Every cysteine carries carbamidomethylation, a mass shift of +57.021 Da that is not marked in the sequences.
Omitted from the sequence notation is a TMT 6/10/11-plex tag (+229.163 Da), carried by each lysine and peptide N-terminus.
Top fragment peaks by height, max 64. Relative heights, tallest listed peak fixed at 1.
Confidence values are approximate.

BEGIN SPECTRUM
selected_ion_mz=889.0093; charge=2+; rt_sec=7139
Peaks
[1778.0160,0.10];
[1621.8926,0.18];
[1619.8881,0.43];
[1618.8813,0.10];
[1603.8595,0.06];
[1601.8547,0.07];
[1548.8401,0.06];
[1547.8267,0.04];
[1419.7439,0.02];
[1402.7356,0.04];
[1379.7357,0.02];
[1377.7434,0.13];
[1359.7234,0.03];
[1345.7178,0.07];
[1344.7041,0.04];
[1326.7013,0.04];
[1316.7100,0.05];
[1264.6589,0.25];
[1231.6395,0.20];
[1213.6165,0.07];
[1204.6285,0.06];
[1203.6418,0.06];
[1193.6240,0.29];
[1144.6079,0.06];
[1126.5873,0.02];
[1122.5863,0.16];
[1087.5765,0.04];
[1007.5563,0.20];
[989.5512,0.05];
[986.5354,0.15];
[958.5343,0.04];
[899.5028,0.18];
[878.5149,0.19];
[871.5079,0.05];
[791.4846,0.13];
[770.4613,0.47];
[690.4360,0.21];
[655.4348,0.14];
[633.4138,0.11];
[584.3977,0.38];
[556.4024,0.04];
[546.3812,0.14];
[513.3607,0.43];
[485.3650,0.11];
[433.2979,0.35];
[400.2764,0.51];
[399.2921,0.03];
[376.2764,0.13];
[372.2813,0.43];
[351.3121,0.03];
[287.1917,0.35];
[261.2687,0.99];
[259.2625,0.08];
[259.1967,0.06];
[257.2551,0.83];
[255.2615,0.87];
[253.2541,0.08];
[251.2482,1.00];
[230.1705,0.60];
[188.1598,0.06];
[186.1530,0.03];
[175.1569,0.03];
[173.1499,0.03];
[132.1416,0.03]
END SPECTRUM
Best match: GILAADESTGSIGK
ID confidence: 99%
Alternative assignments: none
Formula: C71[13C]8H135N17[15N]2O26
Precursor mass error: +0.3 ppm
Intensity explained: 55%
Neutral mass: 1776.004 Da
Residues the ladder does not order: none
Marked peaks: 376.28 [y1], 433.30 [y2], 546.38 [y3], 633.41 [y4], 690.44 [y5], 791.48 [y6], 878.51 [y7], 1007.56 [y8], 1122.59 [y9], 1193.62 [y10], 1264.66 [y11], 1377.74 [y12], 287.19 [b1], 400.28 [b2], 513.36 [b3], 584.40 [b4], 655.43 [b5], 770.46 [b6], 899.50 [b7], 986.54 [b8], 1087.58 [b9], 1144.61 [b10], 1231.64 [b11], 989.55 [y8-H2O], 1359.72 [y12-H2O], 1126.59 [b10-H2O], 1213.62 [b11-H2O], 1326.70 [b12-H2O], 259.20 [a1], 372.28 [a2], 485.37 [a3], 556.40 [a4], 871.51 [a7], 1203.64 [a11], 230.17 [cleaved tag]

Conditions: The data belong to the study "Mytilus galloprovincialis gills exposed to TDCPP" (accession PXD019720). The sample comes from Mytilus galloprovincialis. Experimental condition: run type: fraction series; material: gills; mixed conditions: control, solvent control (acetone) and TDCPP 10 µg/L at 7 and 28 days; extract: high pH reversed-phase peptide fraction; fraction: fraction 4. The peptides come from proteins digested with trypsin. Mass spectrometer used: LTQ Orbitrap Elite.